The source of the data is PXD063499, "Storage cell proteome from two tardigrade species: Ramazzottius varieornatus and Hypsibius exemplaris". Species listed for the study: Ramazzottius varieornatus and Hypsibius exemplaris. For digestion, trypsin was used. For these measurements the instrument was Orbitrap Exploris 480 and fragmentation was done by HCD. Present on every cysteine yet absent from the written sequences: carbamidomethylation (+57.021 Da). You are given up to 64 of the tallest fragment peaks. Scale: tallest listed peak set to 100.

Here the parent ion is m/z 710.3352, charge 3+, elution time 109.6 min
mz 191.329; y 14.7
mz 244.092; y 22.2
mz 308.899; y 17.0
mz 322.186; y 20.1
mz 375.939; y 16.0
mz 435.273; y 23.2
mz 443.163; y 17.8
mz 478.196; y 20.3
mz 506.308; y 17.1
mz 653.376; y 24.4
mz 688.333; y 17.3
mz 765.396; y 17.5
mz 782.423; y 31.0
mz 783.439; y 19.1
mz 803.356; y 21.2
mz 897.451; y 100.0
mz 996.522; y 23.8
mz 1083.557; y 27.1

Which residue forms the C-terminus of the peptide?
Arginine, written R.

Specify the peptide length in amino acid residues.
18 residues long.

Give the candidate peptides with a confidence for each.
  QM(ox)TTPLDQDSVDEFAIFR (almost certain)

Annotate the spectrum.
| m/z | ion |
|---|---|
| 322.19 | y2 |
| 435.27 | y3 |
| 506.31 | y4 |
| 653.38 | y5 |
| 782.42 | y6 |
| 897.45 | y7 |
| 996.52 | y8 |
| 1083.56 | y9 |
| 478.20 | b4 |
| 688.33 | b6 |
| 803.36 | b7 |
| 765.40 | y6-NH3 |
| 244.09 | internal DQ |

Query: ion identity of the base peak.
For m/z 897.451, the assignment is y7: the last 7 residues (DEFAIFR), charge 1+.